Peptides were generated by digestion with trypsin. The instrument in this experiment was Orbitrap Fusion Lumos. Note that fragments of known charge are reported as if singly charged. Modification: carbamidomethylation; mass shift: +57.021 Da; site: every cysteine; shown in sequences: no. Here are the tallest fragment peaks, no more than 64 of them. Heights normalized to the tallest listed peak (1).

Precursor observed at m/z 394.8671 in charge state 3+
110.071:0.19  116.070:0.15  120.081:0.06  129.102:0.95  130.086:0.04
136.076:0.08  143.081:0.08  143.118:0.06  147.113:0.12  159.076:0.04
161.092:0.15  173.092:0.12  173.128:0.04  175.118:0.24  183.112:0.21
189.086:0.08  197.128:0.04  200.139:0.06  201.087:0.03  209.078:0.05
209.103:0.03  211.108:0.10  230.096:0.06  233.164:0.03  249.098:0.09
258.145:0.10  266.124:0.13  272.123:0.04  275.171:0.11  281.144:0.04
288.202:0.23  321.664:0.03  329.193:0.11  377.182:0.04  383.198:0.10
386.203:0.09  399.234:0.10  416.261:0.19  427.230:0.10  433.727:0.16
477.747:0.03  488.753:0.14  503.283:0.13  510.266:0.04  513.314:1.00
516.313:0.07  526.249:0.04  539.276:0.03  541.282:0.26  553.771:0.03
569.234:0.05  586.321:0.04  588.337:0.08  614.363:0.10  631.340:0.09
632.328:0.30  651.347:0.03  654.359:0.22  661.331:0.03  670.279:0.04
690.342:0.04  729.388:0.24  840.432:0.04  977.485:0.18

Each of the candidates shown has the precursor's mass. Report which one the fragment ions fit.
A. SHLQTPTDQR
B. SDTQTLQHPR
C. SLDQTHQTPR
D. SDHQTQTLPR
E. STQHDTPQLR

Pick E, STQHDTPQLR. Counting the matched b and y ions gives 2 for A, 1 for B, 1 for C, 3 for D and 10 for E.

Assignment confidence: confident, 99%
Ion assignments: y1 = 175.118 | y2 = 288.202 | y3 = 416.261 | y4 = 513.314 | y5 = 614.363 | y6 = 729.388 | y7++ = 433.727 | b2 = 189.086 | b5 = 569.234 | b6 = 670.279 | y3-NH3 = 399.234 | y8-NH3 = 977.485 | y8-H2O++ = 488.753 | y9-H2O++ = 539.276 | a2 = 161.092 | imm(H) = 110.071